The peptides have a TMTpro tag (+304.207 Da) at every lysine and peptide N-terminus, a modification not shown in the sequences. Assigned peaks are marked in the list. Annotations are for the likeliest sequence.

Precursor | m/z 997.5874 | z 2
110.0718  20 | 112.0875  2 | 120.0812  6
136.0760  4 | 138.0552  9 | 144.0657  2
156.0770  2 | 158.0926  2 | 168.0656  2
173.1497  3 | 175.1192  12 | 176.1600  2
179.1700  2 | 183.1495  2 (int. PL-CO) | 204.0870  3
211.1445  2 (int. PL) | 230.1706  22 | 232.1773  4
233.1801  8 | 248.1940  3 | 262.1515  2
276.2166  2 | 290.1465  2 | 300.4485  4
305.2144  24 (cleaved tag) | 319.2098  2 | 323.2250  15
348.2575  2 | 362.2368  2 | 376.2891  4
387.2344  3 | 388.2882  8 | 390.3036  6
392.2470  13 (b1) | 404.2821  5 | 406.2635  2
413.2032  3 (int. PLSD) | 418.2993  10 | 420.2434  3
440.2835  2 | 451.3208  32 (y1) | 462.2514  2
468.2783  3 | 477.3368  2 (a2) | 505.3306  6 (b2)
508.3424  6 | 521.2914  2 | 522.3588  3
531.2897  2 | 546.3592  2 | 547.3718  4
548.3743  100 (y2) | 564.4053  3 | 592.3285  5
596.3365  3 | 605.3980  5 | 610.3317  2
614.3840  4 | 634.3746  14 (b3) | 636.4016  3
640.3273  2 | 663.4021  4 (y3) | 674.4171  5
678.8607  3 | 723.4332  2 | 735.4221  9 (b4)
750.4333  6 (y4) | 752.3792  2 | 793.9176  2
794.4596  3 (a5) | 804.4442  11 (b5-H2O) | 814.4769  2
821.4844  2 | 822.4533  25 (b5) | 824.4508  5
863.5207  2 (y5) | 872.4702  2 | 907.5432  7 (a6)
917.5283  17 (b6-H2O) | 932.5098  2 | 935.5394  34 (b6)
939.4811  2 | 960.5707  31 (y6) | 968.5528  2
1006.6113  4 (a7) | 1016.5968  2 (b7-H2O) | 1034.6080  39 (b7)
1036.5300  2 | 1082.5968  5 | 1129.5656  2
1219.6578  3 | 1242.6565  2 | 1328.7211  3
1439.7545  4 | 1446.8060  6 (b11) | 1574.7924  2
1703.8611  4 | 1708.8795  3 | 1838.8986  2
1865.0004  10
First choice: SLETSLVPLSDPK
Chance of being right: 99%
Formula: C77[13C]14H154N16[15N]4O28
Precursor mass error: +0.5 ppm
Intensity explained: 57%
Backbone bonds with an ion: 12 of 12
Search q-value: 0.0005
Species: Homo sapiens
Residues the ladder does not order: none

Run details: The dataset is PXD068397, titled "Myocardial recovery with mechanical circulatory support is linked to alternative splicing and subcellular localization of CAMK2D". The sample derives from Homo sapiens. The digest was prepared with trypsin. The mass spectrometer was Q Exactive HF-X. Peaks come from MaxQuant's processed lists, in which most multiply charged fragments are given as 1+.